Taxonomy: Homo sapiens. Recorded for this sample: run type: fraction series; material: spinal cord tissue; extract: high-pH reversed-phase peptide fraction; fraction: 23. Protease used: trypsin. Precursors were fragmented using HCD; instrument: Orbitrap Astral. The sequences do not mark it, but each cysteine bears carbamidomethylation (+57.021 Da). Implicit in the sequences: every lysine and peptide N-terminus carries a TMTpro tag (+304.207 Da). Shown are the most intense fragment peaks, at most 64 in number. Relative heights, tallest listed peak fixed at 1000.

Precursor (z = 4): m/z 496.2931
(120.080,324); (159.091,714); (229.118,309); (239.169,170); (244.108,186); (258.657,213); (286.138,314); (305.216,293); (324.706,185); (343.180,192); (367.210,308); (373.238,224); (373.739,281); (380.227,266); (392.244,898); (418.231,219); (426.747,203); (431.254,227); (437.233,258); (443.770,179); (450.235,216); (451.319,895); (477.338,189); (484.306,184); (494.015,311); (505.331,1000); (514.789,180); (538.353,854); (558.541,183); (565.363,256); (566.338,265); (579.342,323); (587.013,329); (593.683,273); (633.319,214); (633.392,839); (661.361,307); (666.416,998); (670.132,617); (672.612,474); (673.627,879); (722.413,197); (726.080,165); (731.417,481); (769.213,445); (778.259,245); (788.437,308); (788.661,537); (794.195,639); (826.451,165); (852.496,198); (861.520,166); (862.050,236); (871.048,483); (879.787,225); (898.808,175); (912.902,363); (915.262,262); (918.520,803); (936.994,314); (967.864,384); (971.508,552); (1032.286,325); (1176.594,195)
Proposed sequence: SIQLDGLVWGASK
Conf.: near certain, 99%
Other possibilities: n/a
Mods: only the fixed ones
Chemical formula: C78[13C]14H150N18[15N]4O25
Explained intensity: 37%
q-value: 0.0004
From protein: Elongation factor 1-delta (EEF1D, P29692)
Position in protein: 220-232
Measured neutral mass: 1981.143 Da
Stretches of unproven order: L4-G6, L7-V8, G10-A11
Interpreted peaks: 505.331 is b2 | 666.416 is y4 | 392.244 is b1 | 451.319 is y1 | 538.353 is y2 | 633.392 is b3 | 918.520 is b6 | 159.091 is immonium W | 286.138 is LDG internal | 305.216 is intact tag | 418.231 is y5-NH3(2+) | 426.747 is y5(2+) | 852.496 is y5 | 343.180 is VWG internal | 477.338 is a2 | 324.706 is y4-H2O(2+)